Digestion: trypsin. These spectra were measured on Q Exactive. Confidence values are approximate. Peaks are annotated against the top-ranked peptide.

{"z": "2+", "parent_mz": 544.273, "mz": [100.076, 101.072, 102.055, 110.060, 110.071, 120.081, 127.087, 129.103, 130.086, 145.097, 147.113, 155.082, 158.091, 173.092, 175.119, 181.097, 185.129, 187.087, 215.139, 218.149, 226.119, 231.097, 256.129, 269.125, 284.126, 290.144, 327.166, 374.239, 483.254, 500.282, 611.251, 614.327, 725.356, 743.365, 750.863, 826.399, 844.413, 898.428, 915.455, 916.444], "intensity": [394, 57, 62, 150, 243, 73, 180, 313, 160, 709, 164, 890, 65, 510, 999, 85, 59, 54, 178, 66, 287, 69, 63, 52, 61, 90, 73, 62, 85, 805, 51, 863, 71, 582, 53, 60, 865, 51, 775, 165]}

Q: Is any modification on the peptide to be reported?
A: No modifications to list.

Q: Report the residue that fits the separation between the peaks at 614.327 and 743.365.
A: With a residue mass of 129.043, glutamate (E) matches the gap of 129.038.

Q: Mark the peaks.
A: y1 175.119 | b2-H2O 155.082 | y7 844.413 | y5 614.327 | y4 500.282 | y8 915.455 | a2 145.097 | y6 743.365 | b2 173.092 | b3-H2O 226.119 | y2 290.144 | y4-NH3 483.254 | b4-H2O 327.166 | y6-H2O 725.356 | internal-TE 231.097 | y1-NH3 158.091 | imm. E 102.055 | y7-H2O 826.399 | y8-NH3 898.428

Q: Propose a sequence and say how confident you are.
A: ATATENPLDR [very high, 99%]

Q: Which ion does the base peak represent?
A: That peak, m/z 175.119, is y1: the last residue (R), charge 1+.

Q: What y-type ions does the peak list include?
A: y1, y2, y4, y5, y6, y7 and y8.

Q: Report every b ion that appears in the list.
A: b2.

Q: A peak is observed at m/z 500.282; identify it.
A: The peak at m/z 500.282 belongs to y4, i.e. the last 4 residues (PLDR), charge 1+.